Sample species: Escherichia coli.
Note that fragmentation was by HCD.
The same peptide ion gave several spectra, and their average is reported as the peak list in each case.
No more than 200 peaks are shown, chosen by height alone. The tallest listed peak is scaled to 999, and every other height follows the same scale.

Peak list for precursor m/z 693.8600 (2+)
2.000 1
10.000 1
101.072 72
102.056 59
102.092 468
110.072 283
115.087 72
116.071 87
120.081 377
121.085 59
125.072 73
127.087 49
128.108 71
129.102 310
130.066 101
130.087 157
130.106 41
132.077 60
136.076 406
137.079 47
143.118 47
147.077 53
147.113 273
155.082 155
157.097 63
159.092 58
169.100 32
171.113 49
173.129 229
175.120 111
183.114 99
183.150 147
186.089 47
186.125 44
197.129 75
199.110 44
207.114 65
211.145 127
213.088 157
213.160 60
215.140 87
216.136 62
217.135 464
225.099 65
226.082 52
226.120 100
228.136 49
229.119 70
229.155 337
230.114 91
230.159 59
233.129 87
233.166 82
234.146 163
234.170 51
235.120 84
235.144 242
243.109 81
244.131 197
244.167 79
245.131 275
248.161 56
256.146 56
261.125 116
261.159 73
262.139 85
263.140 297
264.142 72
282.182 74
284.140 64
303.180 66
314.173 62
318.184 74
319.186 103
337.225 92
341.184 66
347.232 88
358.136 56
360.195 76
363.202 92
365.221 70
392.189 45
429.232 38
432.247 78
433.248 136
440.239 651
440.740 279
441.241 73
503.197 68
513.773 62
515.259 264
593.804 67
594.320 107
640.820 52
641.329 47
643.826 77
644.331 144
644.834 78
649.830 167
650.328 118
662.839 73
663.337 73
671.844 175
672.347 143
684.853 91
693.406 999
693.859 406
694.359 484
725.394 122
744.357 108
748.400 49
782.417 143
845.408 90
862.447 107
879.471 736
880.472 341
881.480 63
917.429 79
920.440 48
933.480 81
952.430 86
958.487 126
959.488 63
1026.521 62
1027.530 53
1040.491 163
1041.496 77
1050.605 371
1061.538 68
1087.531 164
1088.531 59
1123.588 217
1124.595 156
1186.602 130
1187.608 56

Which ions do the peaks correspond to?
ion	m/z
y1 +K	147.113
y2 +S	234.146
y3 +L	347.232
y6 +PYD[+21.9819]	744.357
y7 +T	845.408
y8 +L	958.487
y9 +E	1087.531
y10 +V	1186.602
y10++	593.804
y11++ +T	644.331
b4	429.232
b9	1040.491
y1-H2O	129.102
y1-NH3	130.087
y2-H2O	216.136
b2-H2O	183.114
b3-H2O	282.182
a2	173.129
p-H2O++	684.853
p++	693.859
imm. E	102.056
imm. Y	136.076
y1-H2O iso1	130.106
imm. Y iso1	137.079
y11++ iso1	644.834
p++ iso1	694.359
y8 iso1	959.488
b9 iso1	1041.496
y9 iso1	1088.531
y10 iso1	1187.608

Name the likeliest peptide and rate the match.
VTVELTPYDLSK plus a sodium ion in place of a proton (+21.982 Da), site not determined
Certainty: almost certain, 99%

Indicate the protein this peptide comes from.
Translation initiation factor IF-1 (infA, P69222), residues 53 to 64.